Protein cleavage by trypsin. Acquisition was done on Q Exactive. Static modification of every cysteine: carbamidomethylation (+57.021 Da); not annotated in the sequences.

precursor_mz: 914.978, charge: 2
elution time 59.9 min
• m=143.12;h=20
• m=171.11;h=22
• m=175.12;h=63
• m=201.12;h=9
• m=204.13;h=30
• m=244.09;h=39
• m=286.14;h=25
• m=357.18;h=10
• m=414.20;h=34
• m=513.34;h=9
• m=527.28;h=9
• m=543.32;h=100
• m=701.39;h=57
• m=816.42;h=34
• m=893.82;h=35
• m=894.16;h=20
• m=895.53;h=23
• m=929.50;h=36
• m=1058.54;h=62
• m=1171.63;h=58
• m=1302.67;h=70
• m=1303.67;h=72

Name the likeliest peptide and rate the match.
GLDQLMIELDGTPNKGK
Confidence: near certain, 99%

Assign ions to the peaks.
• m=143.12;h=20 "a2"
• m=171.11;h=22 "b2"
• m=175.12;h=63 "unknown"
• m=201.12;h=9 "unknown"
• m=204.13;h=30 "y2"
• m=244.09;h=39 "int DQ"
• m=286.14;h=25 "b3"
• m=357.18;h=10 "int LDQ"
• m=414.20;h=34 "b4"
• m=513.34;h=9 "unknown"
• m=527.28;h=9 "b5"
• m=543.32;h=100 "y5"
• m=701.39;h=57 "y7"
• m=816.42;h=34 "y8"
• m=893.82;h=35 "unknown"
• m=894.16;h=20 "unknown"
• m=895.53;h=23 "unknown"
• m=929.50;h=36 "y9"
• m=1058.54;h=62 "y10"
• m=1171.63;h=58 "y11"
• m=1302.67;h=70 "y12"
• m=1303.67;h=72 "y12 M+1"